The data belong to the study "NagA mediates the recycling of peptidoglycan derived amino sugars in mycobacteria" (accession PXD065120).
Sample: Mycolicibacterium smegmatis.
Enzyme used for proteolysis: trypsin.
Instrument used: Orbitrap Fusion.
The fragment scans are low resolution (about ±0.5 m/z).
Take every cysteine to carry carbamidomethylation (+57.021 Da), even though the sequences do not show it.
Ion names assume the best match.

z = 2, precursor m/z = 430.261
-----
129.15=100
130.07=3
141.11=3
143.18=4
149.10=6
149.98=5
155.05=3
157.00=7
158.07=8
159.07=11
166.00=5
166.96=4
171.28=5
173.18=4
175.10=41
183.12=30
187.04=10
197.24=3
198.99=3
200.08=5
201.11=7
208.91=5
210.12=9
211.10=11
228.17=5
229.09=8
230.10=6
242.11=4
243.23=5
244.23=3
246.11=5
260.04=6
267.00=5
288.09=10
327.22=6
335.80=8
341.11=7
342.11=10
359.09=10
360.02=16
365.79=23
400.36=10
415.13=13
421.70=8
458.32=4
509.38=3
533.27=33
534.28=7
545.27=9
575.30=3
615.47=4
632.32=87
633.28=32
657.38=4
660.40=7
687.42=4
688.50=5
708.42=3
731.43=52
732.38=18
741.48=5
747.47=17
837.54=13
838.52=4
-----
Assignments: 157.00 is y1-H2O; 158.07 is y1-NH3; 159.07 is immonium W; 175.10 is y1; 200.08 is a2; 210.12 is b2-H2O; 211.10 is b2-NH3; 229.09 is y2-NH3; 246.11 is y2; 327.22 is b3; 400.36 is a4; 415.13 is y3-NH3; 533.27 is y4; 534.28 is y4 M+1; 632.32 is y5; 633.28 is y5 M+1; 731.43 is y6; 732.38 is y6 M+1
Match: KVVTWAR, very high, 99%
Chemical formula: C40H66N12O9; Intensity explained: 47%; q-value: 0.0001; Source protein: Aminotransferase (MSMEG_5121, A0R2I0); Protein positions: 175-181; Order not fixed by the main ion series: T4-W5